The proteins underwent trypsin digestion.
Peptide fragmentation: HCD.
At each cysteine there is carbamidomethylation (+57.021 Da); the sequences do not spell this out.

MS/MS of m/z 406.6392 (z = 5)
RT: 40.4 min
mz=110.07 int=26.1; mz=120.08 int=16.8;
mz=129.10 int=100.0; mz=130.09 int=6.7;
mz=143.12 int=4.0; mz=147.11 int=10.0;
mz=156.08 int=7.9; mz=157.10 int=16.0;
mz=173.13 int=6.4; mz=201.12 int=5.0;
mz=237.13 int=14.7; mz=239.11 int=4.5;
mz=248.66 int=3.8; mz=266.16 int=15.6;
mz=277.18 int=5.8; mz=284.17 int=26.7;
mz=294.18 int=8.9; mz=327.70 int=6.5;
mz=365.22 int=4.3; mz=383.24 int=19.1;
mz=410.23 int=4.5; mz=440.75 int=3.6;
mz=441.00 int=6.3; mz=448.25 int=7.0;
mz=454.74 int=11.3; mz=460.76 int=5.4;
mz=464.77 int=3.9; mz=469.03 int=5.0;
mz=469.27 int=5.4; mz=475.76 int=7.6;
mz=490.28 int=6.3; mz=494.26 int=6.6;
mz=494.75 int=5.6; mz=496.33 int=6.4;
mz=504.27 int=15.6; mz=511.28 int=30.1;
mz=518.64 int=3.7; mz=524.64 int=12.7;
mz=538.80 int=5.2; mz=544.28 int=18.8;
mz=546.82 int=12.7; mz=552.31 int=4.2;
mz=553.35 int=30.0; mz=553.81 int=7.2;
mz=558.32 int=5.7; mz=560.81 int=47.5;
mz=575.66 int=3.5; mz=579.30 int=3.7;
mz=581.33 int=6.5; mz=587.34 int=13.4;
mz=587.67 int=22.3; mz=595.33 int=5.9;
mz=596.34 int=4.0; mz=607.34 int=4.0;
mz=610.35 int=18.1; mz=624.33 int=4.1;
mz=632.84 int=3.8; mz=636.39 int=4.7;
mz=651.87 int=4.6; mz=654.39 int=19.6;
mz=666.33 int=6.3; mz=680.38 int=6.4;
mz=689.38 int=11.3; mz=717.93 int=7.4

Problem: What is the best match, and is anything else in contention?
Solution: GVLSTHQNIRAVVTGLVHK
Certainty: near certain

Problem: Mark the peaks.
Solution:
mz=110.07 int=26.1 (imm(H)); mz=120.08 int=16.8 (unknown);
mz=129.10 int=100.0 (a(2)); mz=130.09 int=6.7 (y(1)-NH3);
mz=143.12 int=4.0 (unknown); mz=147.11 int=10.0 (y(1));
mz=156.08 int=7.9 (unknown); mz=157.10 int=16.0 (b(2));
mz=173.13 int=6.4 (LS-CO internal); mz=201.12 int=5.0 (LS internal);
mz=237.13 int=14.7 (VH internal); mz=239.11 int=4.5 (TH internal);
mz=248.66 int=3.8 (y(4)^2); mz=266.16 int=15.6 (y(2)-H2O);
mz=277.18 int=5.8 (y(5)^2); mz=284.17 int=26.7 (y(2));
mz=294.18 int=8.9 (unknown); mz=327.70 int=6.5 (y(6)^2);
mz=365.22 int=4.3 (unknown); mz=383.24 int=19.1 (y(3));
mz=410.23 int=4.5 (unknown); mz=440.75 int=3.6 (unknown);
mz=441.00 int=6.3 (unknown); mz=448.25 int=7.0 (unknown);
mz=454.74 int=11.3 (unknown); mz=460.76 int=5.4 (unknown);
mz=464.77 int=3.9 (unknown); mz=469.03 int=5.0 (unknown);
mz=469.27 int=5.4 (unknown); mz=475.76 int=7.6 (b(9)^2);
mz=490.28 int=6.3 (unknown); mz=494.26 int=6.6 (unknown);
mz=494.75 int=5.6 (unknown); mz=496.33 int=6.4 (y(4));
mz=504.27 int=15.6 (unknown); mz=511.28 int=30.1 (unknown);
mz=518.64 int=3.7 (unknown); mz=524.64 int=12.7 (y(14)^3);
mz=538.80 int=5.2 (unknown); mz=544.28 int=18.8 (unknown);
mz=546.82 int=12.7 (unknown); mz=552.31 int=4.2 (unknown);
mz=553.35 int=30.0 (y(5)); mz=553.81 int=7.2 (b(10)^2);
mz=558.32 int=5.7 (y(15)^3); mz=560.81 int=47.5 (unknown);
mz=575.66 int=3.5 (unknown); mz=579.30 int=3.7 (unknown);
mz=581.33 int=6.5 (unknown); mz=587.34 int=13.4 (y(16)^3);
mz=587.67 int=22.3 (y(16)^3 iso1); mz=595.33 int=5.9 (unknown);
mz=596.34 int=4.0 (unknown); mz=607.34 int=4.0 (unknown);
mz=610.35 int=18.1 (unknown); mz=624.33 int=4.1 (unknown);
mz=632.84 int=3.8 (unknown); mz=636.39 int=4.7 (y(6)-H2O);
mz=651.87 int=4.6 (unknown); mz=654.39 int=19.6 (y(6));
mz=666.33 int=6.3 (unknown); mz=680.38 int=6.4 (unknown);
mz=689.38 int=11.3 (unknown); mz=717.93 int=7.4 (y(13)^2)

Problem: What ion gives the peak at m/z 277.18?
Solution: mz=277.18; ion=y(5)^2; description=the last 5 residues (GLVHK), charge 2+

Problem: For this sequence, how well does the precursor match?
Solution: The calculated m/z equals 406.6391; accordingly, the error equals +0.2 ppm.

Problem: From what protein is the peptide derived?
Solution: Malonate--CoA ligase ACSF3, mitochondrial (ACSF3, Q4G176), residues 211 to 229.

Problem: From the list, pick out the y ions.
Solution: y1, y2, y3, y4, y5, y6, y13, y14, y15 and y16.